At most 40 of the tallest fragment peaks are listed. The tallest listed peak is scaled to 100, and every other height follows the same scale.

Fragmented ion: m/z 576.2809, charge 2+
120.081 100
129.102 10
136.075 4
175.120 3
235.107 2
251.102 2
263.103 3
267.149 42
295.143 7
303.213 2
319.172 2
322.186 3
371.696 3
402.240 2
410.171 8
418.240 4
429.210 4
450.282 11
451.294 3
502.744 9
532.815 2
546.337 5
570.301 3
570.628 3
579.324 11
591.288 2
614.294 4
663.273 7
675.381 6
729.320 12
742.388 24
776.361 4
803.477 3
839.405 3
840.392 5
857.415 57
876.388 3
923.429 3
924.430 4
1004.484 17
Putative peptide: FFDYEFRK
Confidence: 99%
Close rivals: none close
Mods: none | Formula: C57H74N12O14 | Mass error: +2.2 ppm | Matched intensity: 81% | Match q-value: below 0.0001 | Source protein: 6-phosphofructokinase (Amuc_0210, B2UMA5) | Species: Akkermansia muciniphila | Observed mass: 1150.547 Da | Residues whose order the peaks leave open: R7-K8
Identified fragments: {"303.213": "y2+", "450.282": "y3+", "579.324": "y4+", "742.388": "y5+", "371.696": "y5++", "857.415": "y6+", "429.210": "y6++", "1004.484": "y7+", "502.744": "y7++", "295.143": "b2+", "410.171": "b3+", "129.102": "y1-H2O+", "839.405": "y6-H2O+", "840.392": "y6-NH3+", "267.149": "a2+", "235.107": "int(FD-CO)", "263.103": "int(FD)", "120.081": "F immonium", "136.075": "Y immonium"}
Likely interfering peptide: RDFEDIFKEKVGSR [z=3] - y1+ 175.120, y3+ 319.172, y4+ 418.240, y5+ 546.337, b5+ 663.273, y6+ 675.381, b6+ 776.361, y7+ 803.477, b7+ 923.429

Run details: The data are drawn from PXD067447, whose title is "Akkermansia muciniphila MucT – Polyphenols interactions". Origin (species): Akkermansia muciniphila ATCC BAA-835. Conditions of this sample: strain: MucT (ATCC BAA-835); material: cells; medium: basal medium; treatment: vehicle control; time: 21 h. The protease here was trypsin. Data were collected with HCD fragmentation on Orbitrap Exploris 480.